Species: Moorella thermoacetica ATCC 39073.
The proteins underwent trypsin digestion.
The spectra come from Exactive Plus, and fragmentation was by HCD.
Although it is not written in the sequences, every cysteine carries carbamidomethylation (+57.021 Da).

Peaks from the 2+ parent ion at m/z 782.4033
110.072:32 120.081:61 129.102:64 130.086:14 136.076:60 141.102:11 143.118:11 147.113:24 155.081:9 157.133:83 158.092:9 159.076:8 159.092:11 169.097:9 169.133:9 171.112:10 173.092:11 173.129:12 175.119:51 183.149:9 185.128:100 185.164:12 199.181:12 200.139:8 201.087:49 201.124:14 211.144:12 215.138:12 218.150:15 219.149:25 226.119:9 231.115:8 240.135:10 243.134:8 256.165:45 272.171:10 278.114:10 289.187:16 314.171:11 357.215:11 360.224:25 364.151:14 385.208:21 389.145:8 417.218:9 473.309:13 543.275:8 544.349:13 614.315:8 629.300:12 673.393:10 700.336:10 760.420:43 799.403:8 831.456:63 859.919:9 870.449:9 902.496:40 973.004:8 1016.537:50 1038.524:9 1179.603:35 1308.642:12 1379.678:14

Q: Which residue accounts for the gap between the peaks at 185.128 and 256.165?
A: Observed difference: 71.037. Matching residue: alanine (A). Residue mass: 71.037.

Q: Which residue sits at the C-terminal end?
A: Lysine (K).

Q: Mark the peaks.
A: 147.113 = y1 +K, 218.150 = y2 +A, 289.187 = y3 +A, 360.224 = y4 +A, 473.309 = y5 +L, 544.349 = y6 +A, 673.393 = y7 +E, 760.420 = y8 +S, 831.456 = y9 +A, 902.496 = y10 +A, 1016.537 = y11 +N, 1179.603 = y12 +Y, 1308.642 = y13 +E, 1379.678 = y14 +A, 185.128 = b2 +AL, 256.165 = b3 +A, 385.208 = b4 +E, 129.102 = y1-H2O, 130.086 = y1-NH3, 200.139 = y2-H2O, 201.124 = y2-NH3, 157.133 = a2, 357.215 = a4, 159.076 = internal AS, 173.092 = internal AE-CO, 201.087 = internal AE, 278.114 = internal YN, 314.171 = internal LAE, 364.151 = internal AEY, 136.076 = imm. Y

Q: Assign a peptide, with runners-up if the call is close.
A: ALAEYNAASEALAAAK
Assignment confidence: 0.99
Also possible: none

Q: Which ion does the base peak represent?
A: m/z 185.128 is b2: the first 2 residues (AL), charge 1+.

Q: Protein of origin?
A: Spore coat peptide assembly protein cotJB (Moth_1391, Q2RIN5), residues 35 to 50.